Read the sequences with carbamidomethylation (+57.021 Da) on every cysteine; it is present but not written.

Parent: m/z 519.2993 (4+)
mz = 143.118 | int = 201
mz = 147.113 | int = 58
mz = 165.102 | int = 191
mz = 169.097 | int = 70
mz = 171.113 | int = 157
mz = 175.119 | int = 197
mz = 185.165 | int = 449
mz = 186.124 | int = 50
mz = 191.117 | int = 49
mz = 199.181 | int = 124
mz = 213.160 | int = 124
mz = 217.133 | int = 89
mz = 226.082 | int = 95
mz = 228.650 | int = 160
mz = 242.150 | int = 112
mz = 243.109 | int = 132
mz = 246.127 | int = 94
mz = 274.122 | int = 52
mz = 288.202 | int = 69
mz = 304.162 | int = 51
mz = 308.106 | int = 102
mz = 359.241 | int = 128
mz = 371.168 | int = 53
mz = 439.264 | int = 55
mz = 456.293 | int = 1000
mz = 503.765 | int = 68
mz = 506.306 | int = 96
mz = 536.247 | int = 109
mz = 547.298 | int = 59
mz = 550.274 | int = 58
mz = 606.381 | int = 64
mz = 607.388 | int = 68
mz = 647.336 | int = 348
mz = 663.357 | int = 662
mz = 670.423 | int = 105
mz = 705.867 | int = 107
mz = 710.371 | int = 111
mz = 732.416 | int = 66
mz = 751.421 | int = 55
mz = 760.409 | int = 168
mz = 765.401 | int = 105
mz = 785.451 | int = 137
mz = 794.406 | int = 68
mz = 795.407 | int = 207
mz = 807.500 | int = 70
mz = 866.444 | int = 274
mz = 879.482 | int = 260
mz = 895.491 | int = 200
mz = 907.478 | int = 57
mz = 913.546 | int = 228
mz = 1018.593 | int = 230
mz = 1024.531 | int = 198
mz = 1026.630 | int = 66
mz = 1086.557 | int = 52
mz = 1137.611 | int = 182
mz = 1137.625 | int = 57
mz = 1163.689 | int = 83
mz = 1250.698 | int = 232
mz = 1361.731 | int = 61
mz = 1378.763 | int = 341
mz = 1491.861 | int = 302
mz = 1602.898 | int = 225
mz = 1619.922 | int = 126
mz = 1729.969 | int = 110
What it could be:
1. VLNQQLTNHIKDTLPALR (99%)
Molecular formula: C91H156N28O27; Calculated monoisotopic mass: 2073.1695 Da; Precursor mass error: -0.7 ppm; Backbone bonds with an ion: 12 of 17; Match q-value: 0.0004; Taxon: Nematostella vectensis; Observed mass: 2073.168 Da
Marked peaks: 169.097 = PA internal, 175.119 = y1, 185.165 = a2, 213.160 = b2, 228.650 = y4^2, 242.150 = QL internal, 243.109 = NQ internal, 288.202 = y2, 359.241 = y3, 371.168 = NQQ internal, 439.264 = y4-NH3, 456.293 = y4, 670.423 = y6, 785.451 = y7, 913.546 = y8, 1026.630 = y9, 1163.689 = y10, 1491.861 = y13, 1602.898 = y14-NH3, 1619.922 = y14, 1729.969 = y15-H2O

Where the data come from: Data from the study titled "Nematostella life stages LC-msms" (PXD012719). Sample species: Nematostella vectensis. Proteolysis was carried out with trypsin. Mass spectrometer used: Q Exactive. These are deconvoluted peaks, so an ion of higher charge, the precursor included, can appear at its 1+ m/z.